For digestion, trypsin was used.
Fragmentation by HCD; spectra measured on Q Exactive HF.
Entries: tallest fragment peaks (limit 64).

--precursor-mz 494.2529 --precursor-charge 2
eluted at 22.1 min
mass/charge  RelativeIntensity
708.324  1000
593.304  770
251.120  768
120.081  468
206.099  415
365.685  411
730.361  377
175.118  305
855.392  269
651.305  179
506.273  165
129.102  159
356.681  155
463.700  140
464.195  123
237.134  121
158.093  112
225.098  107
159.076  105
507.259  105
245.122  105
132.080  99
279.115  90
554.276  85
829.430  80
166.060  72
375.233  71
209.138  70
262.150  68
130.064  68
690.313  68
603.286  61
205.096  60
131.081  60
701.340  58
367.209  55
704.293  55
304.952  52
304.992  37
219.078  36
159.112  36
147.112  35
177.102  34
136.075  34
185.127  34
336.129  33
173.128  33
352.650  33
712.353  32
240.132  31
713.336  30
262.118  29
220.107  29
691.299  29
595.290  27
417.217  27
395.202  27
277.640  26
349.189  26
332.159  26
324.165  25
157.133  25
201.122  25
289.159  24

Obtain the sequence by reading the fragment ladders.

Precursor (2+) at m/z 494.2529: neutral mass 986.491 Da.

y series (read from the C-terminus; start 19.018, water plus a proton):
y1 175.118: +156.100 = R
y2 262.150: +87.032 = S
y3 375.233: +113.083 = L/I
y4 506.273: +131.040 = M
y5 593.304: +87.031 = S
y6 730.361: +137.057 = H
y7 829.430: +99.069 = V
Step from the final y ion to the whole peptide (MH+): 158.07 = a mass that would fit A + S, or G + T

b fragments, read from the N-terminus, starting with one proton (1.007):
b2 159.076: +158.069 = a mass that would fit A + S, or G + T
b4 395.202: +236.126 = a mass that would fit H + V

These singly charged ions give only part of the sequence: [158.069]VHSMLSR. L = Leu or Ile.

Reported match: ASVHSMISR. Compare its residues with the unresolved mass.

AS accounts for the 158.069 gap (calc. 158.069).
Total: 986.497 Da calculated, 986.491 Da from the precursor.

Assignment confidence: 99%
Assigned peaks:
131.081  a2
158.093  y1-NH3
159.076  b2
175.118  y1
240.132  b3-H2O
245.122  y2-NH3
262.150  y2
324.165  int. SVH
356.681  y6-H2O^2
365.685  y6^2
367.209  a4
375.233  y3
395.202  b4
506.273  y4
593.304  y5
712.353  y6-H2O
713.336  y6-NH3
730.361  y6
829.430  y7
Likely also present: SSLFHQGGR, charge 2, m/z 494.75; its peaks: y3 289.159, y4 417.217, y5 554.276, y6 701.340